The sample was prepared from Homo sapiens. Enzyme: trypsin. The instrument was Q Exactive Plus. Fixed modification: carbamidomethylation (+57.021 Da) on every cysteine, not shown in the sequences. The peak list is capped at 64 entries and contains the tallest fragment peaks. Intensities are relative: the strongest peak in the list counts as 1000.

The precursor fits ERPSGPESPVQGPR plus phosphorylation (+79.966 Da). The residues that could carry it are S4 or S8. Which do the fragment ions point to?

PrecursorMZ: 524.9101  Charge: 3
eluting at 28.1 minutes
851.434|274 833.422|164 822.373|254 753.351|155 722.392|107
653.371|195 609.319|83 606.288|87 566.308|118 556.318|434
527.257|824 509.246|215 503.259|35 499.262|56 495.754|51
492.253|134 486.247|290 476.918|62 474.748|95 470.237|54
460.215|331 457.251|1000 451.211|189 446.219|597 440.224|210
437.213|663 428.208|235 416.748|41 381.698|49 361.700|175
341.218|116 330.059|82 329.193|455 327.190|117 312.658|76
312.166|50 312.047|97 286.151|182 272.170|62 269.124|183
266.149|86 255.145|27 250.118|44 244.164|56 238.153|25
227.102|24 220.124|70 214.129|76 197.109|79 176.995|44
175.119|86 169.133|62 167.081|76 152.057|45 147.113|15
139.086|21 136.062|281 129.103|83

ERPSGPES[Phospho]PVQGPR, modified at S8. b6(2+) at 312.658, b5 at 527.257 and b7 at 753.351 can be matched with the modification on S8, but not with it on S4.

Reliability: confident, 99%
Interpreted peaks: y1 (175.119) | int(PE) (227.102) | y2-NH3 (255.145) | b2-NH3 (269.124) | y2 (272.170) | b2 (286.151) | y3-NH3 (312.166) | b6(2+) (312.658) | y6(2+) (327.190) | y3 (329.193) | y7-H3PO4(2+) (361.700) | y4-NH3 (440.224) | y4 (457.251) | b9-H3PO4(2+) (460.215) | b4 (470.237) | y9-H3PO4(2+) (474.748) | prec-H3PO4(3+) (492.253) | a5 (499.262) | y10-H3PO4(2+) (503.259) | b5-H2O (509.246) | b5 (527.257) | y5 (556.318) | y6 (653.371) | y7-H3PO4 (722.392) | b7 (753.351) | b8-H3PO4 (822.373) | y8-H3PO4 (851.434)